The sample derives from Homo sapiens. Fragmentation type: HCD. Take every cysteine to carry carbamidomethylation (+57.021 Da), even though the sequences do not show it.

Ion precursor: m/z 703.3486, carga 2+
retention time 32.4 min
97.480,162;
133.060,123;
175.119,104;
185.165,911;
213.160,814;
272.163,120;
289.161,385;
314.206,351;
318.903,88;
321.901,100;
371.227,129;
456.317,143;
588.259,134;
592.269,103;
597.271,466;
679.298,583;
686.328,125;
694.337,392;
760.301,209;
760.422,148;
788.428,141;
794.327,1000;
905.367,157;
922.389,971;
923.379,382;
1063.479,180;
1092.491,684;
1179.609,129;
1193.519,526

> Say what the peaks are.
175.119  y1
289.161  y2
592.269  y5
679.298  y6
794.327  y7
922.389  y8
1092.491  y10
597.271  y11²⁺
213.160  b2
314.206  b3
371.227  b4
905.367  y8-NH3
588.259  y11-H2O²⁺
185.165  a2
694.337  p-H2O²⁺
272.163  LTG internal

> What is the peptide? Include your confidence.
VLTGLQDSSTDNR
ID confidence: 99%

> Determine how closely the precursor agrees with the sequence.
The theoretical m/z is 703.3495, which gives an error of -1.3 ppm.

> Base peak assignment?
Assignment for m/z 794.327: y7, i.e. the last 7 residues (DSSTDNR), charge 1+.

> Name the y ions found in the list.
y1, y2, y5, y6, y7, y8, y10 and y11.